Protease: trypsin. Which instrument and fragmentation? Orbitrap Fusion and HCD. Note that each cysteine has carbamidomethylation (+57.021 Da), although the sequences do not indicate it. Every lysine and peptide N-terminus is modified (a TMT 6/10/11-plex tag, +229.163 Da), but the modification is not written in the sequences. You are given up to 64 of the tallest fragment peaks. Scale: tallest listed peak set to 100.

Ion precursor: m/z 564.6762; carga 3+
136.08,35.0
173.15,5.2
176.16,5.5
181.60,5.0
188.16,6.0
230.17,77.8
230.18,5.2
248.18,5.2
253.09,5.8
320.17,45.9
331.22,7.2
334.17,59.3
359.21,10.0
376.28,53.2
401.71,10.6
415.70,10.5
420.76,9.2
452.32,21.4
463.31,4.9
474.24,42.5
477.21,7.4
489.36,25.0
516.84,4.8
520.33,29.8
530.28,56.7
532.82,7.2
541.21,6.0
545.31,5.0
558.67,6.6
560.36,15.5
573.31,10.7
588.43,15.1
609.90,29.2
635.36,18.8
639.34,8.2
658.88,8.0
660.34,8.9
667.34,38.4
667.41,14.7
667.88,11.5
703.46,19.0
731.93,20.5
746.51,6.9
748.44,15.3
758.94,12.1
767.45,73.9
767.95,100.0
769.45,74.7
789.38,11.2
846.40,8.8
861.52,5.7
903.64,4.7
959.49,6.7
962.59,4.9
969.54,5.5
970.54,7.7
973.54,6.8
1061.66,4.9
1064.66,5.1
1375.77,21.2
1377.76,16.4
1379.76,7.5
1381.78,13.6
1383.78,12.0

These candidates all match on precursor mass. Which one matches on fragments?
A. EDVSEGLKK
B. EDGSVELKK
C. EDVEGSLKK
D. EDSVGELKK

Candidate A.

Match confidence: 99%
Explained peaks:
y1	376.28
y4	903.64
y4²⁺	452.32
y5²⁺	516.84
y6²⁺	560.36
y7²⁺	609.90
y8²⁺	667.41
b1	359.21
b2	474.24
b3	573.31
b4	660.34
b5	789.38
b6	846.40
b7	959.49
b8²⁺	658.88
a1	331.22
a3	545.31
precursor-H2O³⁺	558.67
cleaved tag	230.17